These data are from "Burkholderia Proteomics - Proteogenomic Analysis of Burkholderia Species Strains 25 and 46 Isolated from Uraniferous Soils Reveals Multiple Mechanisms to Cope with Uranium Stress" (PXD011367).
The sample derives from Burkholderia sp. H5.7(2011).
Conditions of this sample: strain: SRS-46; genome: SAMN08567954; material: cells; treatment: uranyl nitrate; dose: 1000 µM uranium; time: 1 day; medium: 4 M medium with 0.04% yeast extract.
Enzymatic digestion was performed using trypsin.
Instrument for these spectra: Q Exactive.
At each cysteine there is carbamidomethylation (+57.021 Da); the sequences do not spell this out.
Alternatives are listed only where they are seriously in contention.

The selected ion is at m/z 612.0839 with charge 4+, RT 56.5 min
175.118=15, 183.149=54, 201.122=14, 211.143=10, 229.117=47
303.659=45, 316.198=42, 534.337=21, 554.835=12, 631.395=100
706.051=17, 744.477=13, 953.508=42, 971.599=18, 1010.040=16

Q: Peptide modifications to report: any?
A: No reportable modification.

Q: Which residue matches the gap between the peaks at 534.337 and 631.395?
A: Between the peaks lies a gap of 97.058, matching proline (P), for which the residue mass is 97.053.

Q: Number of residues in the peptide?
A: Number of residues: 21.

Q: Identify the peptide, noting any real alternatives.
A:
1. IDTPIEVDYYKHGGILPFVLR (0.99)

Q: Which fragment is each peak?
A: {"y1": 175.118, "internal-PI-CO": 183.149, "a2": 201.122, "internal-PI": 211.143, "b2": 229.117, "y5²⁺": 316.198, "y4": 534.337, "y10²⁺": 554.835, "y5": 631.395, "y18³⁺": 706.051, "y6": 744.477, "y16²⁺": 953.508, "y9": 971.599, "y17²⁺": 1010.040}

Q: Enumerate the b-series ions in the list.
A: b2.

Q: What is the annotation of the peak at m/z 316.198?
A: At m/z 316.198: y5²⁺, corresponding to the last 5 residues (PFVLR), charge 2+.

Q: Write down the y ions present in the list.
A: y1, y4, y5, y6, y9, y10, y16, y17 and y18.